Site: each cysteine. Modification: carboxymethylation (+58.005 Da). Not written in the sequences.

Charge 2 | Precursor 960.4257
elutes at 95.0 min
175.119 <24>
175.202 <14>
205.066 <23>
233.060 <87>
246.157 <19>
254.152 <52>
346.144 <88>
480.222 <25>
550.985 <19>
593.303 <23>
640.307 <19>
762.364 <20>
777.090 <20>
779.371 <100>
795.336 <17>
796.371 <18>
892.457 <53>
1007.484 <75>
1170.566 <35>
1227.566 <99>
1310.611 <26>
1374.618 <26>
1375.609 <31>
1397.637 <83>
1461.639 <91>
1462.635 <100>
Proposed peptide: ACLISM[Oxidation]GYDLGEAEFAR, high
Modifications: oxidation on M6
Theoretical neutral mass: 1918.8441 Da
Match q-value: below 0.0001
Protein's organism: Sus scrofa
Measured neutral mass: 1918.837 Da
Residues the ladder does not order: A1-C2, G7-Y8, G11-E12, A13-F15
Matched peaks:
175.119 <24> y1
175.202 <14> ?
205.066 <23> a2
233.060 <87> b2
246.157 <19> y2
254.152 <52> ?
346.144 <88> b3
480.222 <25> ?
550.985 <19> ?
593.303 <23> y5
640.307 <19> ?
762.364 <20> ?
777.090 <20> ?
779.371 <100> y7
795.336 <17> ?
796.371 <18> ?
892.457 <53> y8
1007.484 <75> y9
1170.566 <35> ?
1227.566 <99> y11
1310.611 <26> y12-CH4SO
1374.618 <26> y12
1375.609 <31> ?
1397.637 <83> y13-CH4SO
1461.639 <91> y13
1462.635 <100> y13 isotope

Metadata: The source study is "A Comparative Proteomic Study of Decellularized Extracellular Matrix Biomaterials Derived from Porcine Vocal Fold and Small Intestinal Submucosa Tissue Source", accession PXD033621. Sample: Sus scrofa. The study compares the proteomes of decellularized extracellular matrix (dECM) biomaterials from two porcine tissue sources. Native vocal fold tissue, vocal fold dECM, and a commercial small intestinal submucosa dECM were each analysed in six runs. Sample conditions: material: vocal fold; treatment: decellularized. Digest: trypsin. Instrument: Orbitrap Fusion.